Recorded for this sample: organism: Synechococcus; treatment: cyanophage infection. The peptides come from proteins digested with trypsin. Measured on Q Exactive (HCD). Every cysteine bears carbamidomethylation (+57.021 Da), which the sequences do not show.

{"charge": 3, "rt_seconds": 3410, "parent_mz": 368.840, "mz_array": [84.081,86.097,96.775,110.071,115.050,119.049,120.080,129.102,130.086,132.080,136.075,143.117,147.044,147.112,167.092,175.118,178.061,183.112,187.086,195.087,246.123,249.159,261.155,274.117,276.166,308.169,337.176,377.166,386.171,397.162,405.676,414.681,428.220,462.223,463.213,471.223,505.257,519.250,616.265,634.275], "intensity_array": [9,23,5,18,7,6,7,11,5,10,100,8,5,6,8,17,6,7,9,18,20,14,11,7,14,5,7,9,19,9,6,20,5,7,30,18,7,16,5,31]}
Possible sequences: {"YLGHN(+0.98)GGETR": 0.99}
Monoisotopic mass: 1103.4996 Da
Order not shown by the fragments: G6-E8
Labelled peaks:
136.08	immonium Y
634.28	y6
86.10	immonium L/I
414.68	y8^2
386.17	y7^2
110.07	immonium H
471.22	y9^2
195.09	internal GH
175.12	y1
519.25	y5
276.17	y2
249.16	a2
377.17	y7-H2O^2
167.09	internal GH-CO
115.05	internal GG
405.68	y8-H2O^2
308.17	internal LGH
616.27	y6-H2O